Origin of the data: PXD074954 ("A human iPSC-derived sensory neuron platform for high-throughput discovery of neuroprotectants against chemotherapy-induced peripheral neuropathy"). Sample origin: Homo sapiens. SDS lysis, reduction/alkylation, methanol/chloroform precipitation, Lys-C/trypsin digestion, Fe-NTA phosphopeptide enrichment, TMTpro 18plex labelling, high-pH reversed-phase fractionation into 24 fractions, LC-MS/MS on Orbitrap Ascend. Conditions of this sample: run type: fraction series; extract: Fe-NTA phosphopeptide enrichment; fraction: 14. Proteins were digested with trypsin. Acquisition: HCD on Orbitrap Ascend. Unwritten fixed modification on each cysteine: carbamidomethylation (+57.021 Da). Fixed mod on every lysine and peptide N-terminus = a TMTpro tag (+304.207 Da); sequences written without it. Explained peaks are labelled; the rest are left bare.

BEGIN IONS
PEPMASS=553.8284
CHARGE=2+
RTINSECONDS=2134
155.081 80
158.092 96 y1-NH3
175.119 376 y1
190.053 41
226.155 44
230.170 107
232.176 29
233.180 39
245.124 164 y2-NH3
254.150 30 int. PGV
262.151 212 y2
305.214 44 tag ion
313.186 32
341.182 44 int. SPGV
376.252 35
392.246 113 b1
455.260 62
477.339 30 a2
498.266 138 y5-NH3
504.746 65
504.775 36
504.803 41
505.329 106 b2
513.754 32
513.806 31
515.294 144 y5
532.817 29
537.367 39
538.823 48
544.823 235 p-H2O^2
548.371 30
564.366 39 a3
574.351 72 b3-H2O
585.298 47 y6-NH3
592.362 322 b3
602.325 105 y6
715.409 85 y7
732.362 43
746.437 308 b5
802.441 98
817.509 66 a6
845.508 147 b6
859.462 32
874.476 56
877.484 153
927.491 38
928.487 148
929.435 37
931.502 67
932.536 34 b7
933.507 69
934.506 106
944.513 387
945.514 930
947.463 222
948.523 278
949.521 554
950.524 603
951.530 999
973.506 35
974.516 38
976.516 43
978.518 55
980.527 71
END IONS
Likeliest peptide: SLSPGVSR
Match probability: 99%
Chemical formula: C41[13C]7H84N12[15N]2O15 | Bonds covered: 6 of 7 | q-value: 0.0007 | From protein: Apoptotic chromatin condensation inducer in the nucleus (ACIN1, Q9UKV3) | Protein positions: 655-662 | Taxon: Homo sapiens | Observed mass: 1105.642 Da | Order taken from the database: P4-G5